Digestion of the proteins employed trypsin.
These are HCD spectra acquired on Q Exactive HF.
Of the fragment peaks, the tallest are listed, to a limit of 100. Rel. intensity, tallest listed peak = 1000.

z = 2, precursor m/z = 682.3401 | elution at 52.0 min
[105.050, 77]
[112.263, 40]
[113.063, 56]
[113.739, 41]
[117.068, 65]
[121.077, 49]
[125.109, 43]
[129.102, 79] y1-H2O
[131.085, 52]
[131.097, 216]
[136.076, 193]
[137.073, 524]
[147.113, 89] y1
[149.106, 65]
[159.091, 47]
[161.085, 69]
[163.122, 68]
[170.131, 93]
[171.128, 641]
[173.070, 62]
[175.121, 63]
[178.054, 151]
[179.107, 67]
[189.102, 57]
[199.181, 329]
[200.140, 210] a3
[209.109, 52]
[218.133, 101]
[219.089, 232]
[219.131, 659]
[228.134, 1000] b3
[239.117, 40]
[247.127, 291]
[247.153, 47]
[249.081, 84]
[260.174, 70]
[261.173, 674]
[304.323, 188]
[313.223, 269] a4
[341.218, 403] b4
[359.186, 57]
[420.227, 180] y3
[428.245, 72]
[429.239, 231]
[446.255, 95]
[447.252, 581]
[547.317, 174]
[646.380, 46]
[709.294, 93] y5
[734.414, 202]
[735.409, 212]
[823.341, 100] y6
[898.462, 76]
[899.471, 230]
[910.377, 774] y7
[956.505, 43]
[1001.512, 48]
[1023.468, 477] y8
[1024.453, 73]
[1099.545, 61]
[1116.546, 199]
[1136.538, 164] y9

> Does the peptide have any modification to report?
Yes - carbamidomethylation on C8 and carbamidomethylation on C10.

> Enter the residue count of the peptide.
Peptide length = 12 residues.

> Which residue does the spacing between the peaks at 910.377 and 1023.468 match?
A difference of 113.091 is observed; it matches leucine or isoleucine (L/I), residue mass 113.084.

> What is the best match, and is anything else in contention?
  GGILISNC(cam)EC(cam)LK - 0.99

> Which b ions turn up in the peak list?
b3 and b4.

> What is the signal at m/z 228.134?
The ion b3 gives the peak at m/z 228.134; it corresponds to the first 3 residues (GGI), charge 1+.